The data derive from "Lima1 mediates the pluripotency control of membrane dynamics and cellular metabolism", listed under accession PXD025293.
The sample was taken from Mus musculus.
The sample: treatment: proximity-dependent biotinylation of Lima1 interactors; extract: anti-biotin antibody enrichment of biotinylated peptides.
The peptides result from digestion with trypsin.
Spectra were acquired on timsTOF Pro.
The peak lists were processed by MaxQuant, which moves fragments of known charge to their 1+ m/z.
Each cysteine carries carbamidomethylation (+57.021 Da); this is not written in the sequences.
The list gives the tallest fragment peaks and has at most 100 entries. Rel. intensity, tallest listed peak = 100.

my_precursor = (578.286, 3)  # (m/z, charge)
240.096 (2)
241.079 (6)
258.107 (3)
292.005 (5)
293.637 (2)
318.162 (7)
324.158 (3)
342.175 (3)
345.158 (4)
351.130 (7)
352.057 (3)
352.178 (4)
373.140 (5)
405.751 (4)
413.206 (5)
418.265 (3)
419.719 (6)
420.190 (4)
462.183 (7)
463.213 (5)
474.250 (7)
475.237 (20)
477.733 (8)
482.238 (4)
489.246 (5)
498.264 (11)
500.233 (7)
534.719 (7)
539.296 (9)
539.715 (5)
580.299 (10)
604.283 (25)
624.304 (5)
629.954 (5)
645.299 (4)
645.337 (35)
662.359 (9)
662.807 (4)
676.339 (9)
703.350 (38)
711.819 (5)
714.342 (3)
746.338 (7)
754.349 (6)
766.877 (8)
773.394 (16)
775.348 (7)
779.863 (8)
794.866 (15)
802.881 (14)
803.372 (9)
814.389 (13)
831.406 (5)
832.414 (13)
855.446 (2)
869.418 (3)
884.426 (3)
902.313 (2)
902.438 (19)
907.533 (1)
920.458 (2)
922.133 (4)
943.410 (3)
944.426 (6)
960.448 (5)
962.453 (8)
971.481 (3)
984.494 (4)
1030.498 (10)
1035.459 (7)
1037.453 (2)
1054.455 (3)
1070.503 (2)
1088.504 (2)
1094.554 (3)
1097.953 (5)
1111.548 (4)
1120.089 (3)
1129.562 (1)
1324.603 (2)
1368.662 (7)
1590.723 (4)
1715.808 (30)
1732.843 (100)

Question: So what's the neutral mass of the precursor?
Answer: The value is 1731.836 Da, the product of (m/z − 1.00728) and 3.

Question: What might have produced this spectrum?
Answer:
1. KPGQSFQEQVEHYR, 99%

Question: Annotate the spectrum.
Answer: 1732.843 is prec | 703.350 is y5 | 645.337 is b6 | 604.283 is y4 | 475.237 is y3 | 902.438 is b8 | 773.394 is b7 | 802.881 is y13 2+ | 814.389 is y6-NH3 | 498.264 is b5 | 1030.498 is b9 | 779.863 is b13 2+ | 754.349 is y12 2+ | 960.448 is y7 | 831.406 is y6 | 420.190 is int(GQSF) | 645.299 is int(PGQSFQ) | 1111.548 is b10-H2O | 352.178 is y5 2+ | 884.426 is b8-H2O | 943.410 is y7-NH3 | 293.637 is y4-H2O 2+ | 1088.504 is y8 | 1070.503 is y8-H2O | 1129.562 is b10

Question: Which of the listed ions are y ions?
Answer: y3, y4, y5, y6, y7, y8, y12 and y13.

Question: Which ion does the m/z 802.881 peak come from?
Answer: The ion at m/z 802.881 is y13 2+, corresponding to the last 13 residues (PGQSFQEQVEHYR), charge 2+.

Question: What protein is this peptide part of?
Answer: U2 snRNP-associated SURP motif-containing protein (U2surp, Q6NV83), residues 866 to 879.